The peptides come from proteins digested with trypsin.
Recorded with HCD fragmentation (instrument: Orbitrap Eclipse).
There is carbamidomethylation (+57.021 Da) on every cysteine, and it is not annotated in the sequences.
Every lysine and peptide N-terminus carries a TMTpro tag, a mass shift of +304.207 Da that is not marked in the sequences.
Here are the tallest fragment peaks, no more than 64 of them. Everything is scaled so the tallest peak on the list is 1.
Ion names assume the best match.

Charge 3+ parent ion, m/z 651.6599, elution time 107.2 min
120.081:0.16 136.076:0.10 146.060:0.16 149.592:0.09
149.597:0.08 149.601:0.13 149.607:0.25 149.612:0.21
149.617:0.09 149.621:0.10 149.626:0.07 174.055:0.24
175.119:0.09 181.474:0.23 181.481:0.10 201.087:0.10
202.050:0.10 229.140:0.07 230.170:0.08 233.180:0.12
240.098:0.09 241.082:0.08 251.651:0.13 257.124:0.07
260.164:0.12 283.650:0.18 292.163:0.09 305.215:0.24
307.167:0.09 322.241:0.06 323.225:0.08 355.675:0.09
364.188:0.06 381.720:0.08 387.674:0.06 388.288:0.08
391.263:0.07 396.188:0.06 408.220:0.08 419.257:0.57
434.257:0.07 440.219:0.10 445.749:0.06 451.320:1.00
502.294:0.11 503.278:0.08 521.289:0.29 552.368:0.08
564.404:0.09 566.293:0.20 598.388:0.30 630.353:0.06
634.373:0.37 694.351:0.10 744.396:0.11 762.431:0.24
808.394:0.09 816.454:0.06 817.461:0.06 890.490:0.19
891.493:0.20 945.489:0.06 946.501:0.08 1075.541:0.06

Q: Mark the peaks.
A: y1 +K at 451.32, y2 +F at 598.39, y3 +W(diox) at 816.45, b1 +N at 419.26, b2 +M(ox) at 566.29, b3 +Q at 694.35, b4 +N at 808.39, b2-CH4SO at 502.29, b3-CH4SO at 630.35, b4-CH4SO at 744.40, a1 at 391.26, imm(F) at 120.08, intact tag at 305.22

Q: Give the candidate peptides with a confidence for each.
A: NM(ox)QNAEEW(diox)FK [90%]

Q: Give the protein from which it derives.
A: Neurofilament light polypeptide (NEFL, P07196, Homo sapiens), residues 272 to 281; number of other genes with the same peptide: 1.

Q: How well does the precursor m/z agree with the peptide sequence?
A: The calculated m/z equals 651.6604; accordingly, the error equals -0.8 ppm.